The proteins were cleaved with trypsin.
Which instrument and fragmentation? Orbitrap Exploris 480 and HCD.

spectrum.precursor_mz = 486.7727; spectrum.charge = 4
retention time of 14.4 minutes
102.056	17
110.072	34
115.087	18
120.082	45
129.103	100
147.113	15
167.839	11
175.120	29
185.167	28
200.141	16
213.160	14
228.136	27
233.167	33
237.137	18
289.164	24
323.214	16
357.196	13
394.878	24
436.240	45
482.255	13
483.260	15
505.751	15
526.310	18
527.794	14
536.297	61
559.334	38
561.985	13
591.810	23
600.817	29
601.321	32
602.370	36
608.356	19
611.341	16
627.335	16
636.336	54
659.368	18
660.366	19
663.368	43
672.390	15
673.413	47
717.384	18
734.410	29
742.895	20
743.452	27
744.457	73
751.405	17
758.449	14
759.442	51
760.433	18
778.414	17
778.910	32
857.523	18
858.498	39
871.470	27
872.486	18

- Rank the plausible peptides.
  1. LFKAAAAAETVHAHTHLR	near certain, 99%

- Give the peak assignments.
  175.120 y1 | 526.310 y4 | 663.368 y5 | 734.410 y6 | 871.470 y7 | 436.240 y7(2+) | 536.297 y9(2+) | 600.817 y10(2+) | 636.336 y11(2+) | 742.895 y14(2+) | 778.414 y15(2+) | 561.985 y16(3+) | 602.370 b6 | 673.413 b7 | 717.384 y6-17 | 591.810 y10-18(2+) | 627.335 y11-18(2+) | 751.405 b15-18(2+) | 233.167 a2 | 200.141 int. KA | 237.137 int. VH | 102.056 imm E | 110.072 imm H | 120.082 imm F | 601.321 y10(2+)+i | 778.910 y15(2+)+i

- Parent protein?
  Rubrerythrin (C3Y92_09105, A0A4P6HKD0, Solidesulfovibrio carbinolicus), residues 40 to 57.

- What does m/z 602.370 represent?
  m/z 602.370 is due to b6, that is, the first 6 residues (LFKAAA), charge 1+.